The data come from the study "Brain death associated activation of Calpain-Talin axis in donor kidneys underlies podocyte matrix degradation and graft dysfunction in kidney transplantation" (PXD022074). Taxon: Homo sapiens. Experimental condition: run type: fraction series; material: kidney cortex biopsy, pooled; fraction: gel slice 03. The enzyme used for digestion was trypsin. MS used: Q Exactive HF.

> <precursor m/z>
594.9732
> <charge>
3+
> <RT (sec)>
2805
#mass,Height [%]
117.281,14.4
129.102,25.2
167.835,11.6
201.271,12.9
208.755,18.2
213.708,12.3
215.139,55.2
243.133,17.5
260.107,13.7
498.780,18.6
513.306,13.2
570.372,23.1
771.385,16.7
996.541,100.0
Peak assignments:
129.10 y1-H2O
215.14 a2
243.13 b2
260.11 int. MQ
498.78 y9^2
570.37 y5
996.54 y9
Putative peptide: IEGEMQVPDVDIRGPK (prob. 0.60)
Neutral mass: 1781.898 Da